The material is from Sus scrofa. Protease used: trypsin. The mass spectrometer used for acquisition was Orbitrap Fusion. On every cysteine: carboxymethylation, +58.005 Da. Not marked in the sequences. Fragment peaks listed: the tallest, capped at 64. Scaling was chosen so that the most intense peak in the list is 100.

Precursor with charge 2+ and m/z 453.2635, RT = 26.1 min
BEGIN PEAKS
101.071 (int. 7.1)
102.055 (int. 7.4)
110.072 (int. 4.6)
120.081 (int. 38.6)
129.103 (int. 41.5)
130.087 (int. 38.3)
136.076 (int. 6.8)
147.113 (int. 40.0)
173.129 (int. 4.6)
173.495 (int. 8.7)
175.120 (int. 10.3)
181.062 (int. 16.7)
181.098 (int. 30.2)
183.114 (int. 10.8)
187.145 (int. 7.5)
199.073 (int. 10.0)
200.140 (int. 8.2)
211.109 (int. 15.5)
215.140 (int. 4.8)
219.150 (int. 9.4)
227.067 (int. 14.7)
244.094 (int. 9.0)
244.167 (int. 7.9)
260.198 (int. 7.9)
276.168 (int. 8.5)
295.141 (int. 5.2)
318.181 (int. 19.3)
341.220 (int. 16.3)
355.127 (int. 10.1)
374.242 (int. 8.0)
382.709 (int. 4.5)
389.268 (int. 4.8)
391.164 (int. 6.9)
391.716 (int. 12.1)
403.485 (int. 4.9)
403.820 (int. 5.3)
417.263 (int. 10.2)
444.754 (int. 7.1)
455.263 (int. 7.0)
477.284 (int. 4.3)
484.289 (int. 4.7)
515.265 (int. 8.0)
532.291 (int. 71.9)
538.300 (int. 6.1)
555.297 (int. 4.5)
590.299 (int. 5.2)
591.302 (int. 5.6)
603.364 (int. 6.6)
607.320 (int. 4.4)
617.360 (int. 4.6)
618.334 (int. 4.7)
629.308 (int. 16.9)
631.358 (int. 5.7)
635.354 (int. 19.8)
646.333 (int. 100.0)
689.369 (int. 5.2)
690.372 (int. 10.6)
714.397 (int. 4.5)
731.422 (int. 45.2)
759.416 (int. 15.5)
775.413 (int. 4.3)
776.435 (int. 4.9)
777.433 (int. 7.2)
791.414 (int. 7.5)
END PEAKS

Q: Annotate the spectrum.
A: 147.113 = y1 | 260.198 = y2 | 374.242 = y3 | 417.263 = b3 | 532.291 = b4 | 646.333 = b5 | 759.416 = b6 | 129.103 = y1-H2O | 130.087 = y1-NH3 | 515.265 = b4-NH3 | 629.308 = b5-NH3 | 389.268 = a3 | 618.334 = a5 | 731.422 = a6 | 444.754 = precursor-NH3++ | 120.081 = F immonium

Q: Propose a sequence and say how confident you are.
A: RFIDNLK (0.98)

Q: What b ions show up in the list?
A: b3, b4, b5 and b6.

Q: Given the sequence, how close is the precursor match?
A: By calculation the m/z is 453.2638, which means an error of -0.7 ppm.

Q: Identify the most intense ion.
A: For m/z 646.333, the assignment is b5: the first 5 residues (RFIDN), charge 1+.

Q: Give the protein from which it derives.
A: Collagen alpha-1(VI) chain (A0A480QX91), residues 68 to 74; it is shared, with other genes numbering 8.